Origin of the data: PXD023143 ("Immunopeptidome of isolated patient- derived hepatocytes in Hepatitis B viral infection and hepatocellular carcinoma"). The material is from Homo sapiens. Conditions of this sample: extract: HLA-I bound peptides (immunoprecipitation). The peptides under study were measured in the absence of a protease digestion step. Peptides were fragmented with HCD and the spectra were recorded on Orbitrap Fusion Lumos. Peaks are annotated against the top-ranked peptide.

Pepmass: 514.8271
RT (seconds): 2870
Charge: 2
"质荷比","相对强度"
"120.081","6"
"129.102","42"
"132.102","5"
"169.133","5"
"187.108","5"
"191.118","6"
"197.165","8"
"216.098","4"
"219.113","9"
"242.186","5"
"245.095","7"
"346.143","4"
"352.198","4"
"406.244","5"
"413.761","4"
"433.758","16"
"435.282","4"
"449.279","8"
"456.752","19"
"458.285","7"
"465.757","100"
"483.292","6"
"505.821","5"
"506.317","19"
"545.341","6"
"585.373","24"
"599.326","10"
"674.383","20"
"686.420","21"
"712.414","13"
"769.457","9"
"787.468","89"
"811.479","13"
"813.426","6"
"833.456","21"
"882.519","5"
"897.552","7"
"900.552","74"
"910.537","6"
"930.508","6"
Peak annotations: 132.102 [y1+], 545.341 [y5+], 674.383 [y6+], 787.468 [y7+], 900.552 [y8+], 242.186 [b2+], 413.761 [b7++], 897.552 [b8+], 449.279 [b8++], 769.457 [y7-H2O+], 505.821 [p-H2O++], 506.317 [p-NH3++]
Top hit: KLLERVSAI
Reliability: 0.99
PTMs: none; Elemental formula: C46H85N13O13; Monoisotopic mass: 1027.6390 Da; Explained intensity: 40%; Observed mass: 1027.640 Da; Order not shown by the fragments: R5-S7
Probable co-eluting peptide: VPM[Oxidation]TPLRTV (2+), giving 585.373 [y5+], 686.420 [y6+], 833.456 [y7+], 930.508 [y8+]